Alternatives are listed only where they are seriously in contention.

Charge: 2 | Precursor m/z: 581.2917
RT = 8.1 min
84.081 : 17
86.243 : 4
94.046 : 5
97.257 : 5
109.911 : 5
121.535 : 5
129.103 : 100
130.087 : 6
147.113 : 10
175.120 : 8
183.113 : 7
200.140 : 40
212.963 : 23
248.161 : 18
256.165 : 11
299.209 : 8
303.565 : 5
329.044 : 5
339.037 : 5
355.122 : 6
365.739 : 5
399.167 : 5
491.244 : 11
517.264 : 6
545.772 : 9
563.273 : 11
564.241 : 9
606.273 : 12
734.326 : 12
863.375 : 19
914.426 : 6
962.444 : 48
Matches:
#1 AKVEQDNETK - 99%
Monoisotopic mass: 1160.5673 Da | Precursor mass error: +1.3 ppm | Explained intensity: 73% | Bond coverage: 8 of 9 | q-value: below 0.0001 | Source protein: Serine beta-lactamase-like protein LACTB, mitochondrial (LACTB, P83095) | Residues the ladder does not order: N7-E8
Fragment matches: imm. K-NH3 84.081; y1-H2O 129.103; y1-NH3 130.087; y1 147.113; b2-NH3 183.113; b2 200.140; y2 248.161; b3 299.209; y4 491.244; y9(2+) 545.772; y5 606.273; y6 734.326; y7 863.375; b8 914.426; y8 962.444

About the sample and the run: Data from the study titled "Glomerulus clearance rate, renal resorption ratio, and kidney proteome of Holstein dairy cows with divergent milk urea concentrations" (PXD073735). The sample comes from Bos taurus. Kidney cortex and medulla powder was lysed, separated by SDS-PAGE, and each lane cut into 10 slices for in-gel trypsin digestion. Peptides were run on EASY-nLC 1200 C18 nanoLC with a Q Exactive HF Orbitrap; slice data merged per animal. Sample conditions: strain: German Holstein; material: kidney cortex and medulla; medium: total mixed ration, 15% crude protein. Proteins were subjected to digestion with trypsin. MS/MS acquired on Q Exactive HF.